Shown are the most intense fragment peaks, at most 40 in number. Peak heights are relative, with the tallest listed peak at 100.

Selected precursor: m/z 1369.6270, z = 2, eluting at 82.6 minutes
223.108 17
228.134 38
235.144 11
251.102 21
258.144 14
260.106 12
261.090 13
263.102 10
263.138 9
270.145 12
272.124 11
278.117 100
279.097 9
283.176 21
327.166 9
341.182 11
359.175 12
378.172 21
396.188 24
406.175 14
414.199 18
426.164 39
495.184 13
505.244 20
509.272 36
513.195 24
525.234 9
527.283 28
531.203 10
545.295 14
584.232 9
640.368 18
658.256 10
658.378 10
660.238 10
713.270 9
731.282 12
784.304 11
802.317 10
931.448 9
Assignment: SVASSLLSGEN(deam)AAEAASYFDYVVGAMQ (possible)
Precursor neutral mass: 2737.239 Da
Fragment ions:
228.134	VGA internal
258.144	b3
260.106	y2-H2O
261.090	y2-NH3
272.124	AAE internal
278.117	y2
327.166	b4-H2O
359.175	VGAM internal
406.175	y4
414.199	b5-H2O
426.164	YFD internal
505.244	y5
513.195	SYFD internal
525.234	FDYV internal
527.283	b6-H2O
545.295	b6
640.368	b7-H2O
658.378	b7

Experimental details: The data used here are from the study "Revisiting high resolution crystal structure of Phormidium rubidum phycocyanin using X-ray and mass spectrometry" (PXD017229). Sample: Phormidium rubidum A09DM. Recorded for this sample: strain: A09DM; material: purified phycocyanin; extract: Trypsin/Lys-C digest. The digestion used trypsin. The data come from Q Exactive.